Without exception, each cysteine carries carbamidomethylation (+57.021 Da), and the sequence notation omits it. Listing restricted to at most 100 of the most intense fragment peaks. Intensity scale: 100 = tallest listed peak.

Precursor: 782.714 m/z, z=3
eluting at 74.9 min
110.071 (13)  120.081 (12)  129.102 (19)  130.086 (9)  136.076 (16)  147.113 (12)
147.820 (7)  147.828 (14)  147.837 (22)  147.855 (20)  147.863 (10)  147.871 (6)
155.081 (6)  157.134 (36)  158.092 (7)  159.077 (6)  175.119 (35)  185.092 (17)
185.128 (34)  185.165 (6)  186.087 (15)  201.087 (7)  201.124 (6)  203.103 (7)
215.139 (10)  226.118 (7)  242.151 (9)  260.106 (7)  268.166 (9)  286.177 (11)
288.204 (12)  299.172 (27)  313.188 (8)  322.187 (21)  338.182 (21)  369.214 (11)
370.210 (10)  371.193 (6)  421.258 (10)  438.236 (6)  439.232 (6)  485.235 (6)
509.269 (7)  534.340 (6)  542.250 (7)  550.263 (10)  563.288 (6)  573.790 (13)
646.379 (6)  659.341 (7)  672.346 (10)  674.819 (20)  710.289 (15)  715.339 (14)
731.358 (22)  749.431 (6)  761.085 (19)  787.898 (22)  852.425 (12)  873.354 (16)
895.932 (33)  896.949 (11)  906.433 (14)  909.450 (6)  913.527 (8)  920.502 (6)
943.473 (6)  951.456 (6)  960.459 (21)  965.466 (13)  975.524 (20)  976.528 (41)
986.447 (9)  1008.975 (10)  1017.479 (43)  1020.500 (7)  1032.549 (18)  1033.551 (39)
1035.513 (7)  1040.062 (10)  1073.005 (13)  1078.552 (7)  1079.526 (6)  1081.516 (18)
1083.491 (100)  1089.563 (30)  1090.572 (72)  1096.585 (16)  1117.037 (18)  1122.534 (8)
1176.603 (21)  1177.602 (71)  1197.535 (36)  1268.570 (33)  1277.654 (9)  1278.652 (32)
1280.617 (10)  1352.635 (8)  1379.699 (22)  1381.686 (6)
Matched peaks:
| m/z | ion |
|---|---|
| 175.119 | y1 +R |
| 646.379 | y5 |
| 509.269 | y9^2 |
| 573.790 | y10^2 +E |
| 674.819 | y12^2 +SD |
| 731.358 | y13^2 +I |
| 787.898 | y14^2 +L |
| 852.425 | y15^2 +E |
| 895.932 | y16^2 +S |
| 960.459 | y17^2 +E |
| 1017.479 | y18^2 +N |
| 1081.516 | y19^2 +Q |
| 1117.037 | y20^2 +A |
| 185.128 | b2 +IA |
| 313.188 | b3 +Q |
| 158.092 | y1-NH3 |
| 951.456 | y17-H2O^2 |
| 1008.975 | y18-NH3^2 |
| 1073.005 | y19-NH3^2 |
| 157.134 | a2 |
Putative peptide: IAQNESELISDEAQGDMALRR
Confidence: very strong
Chemical formula: C95H160N30O37S; Theoretical neutral mass: 2345.1281 Da; Order not shown by the fragments: S10-D11, A13-D16, M17-R20
Probably mixed in: ALTTSGGPENTLVFR/2 at m/z 781.91, with b3 286.177, y2 322.187, y3 421.258, y4 534.340, y6 749.431, y8 975.524, y9 1032.549, y10 1089.563, y11 1176.603, y12 1277.654

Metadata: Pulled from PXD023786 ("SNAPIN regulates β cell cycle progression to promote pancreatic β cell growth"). Species sampled: Mus musculus. Proteins were cut into peptides with trypsin. Run on Orbitrap Fusion Lumos, fragmented with HCD.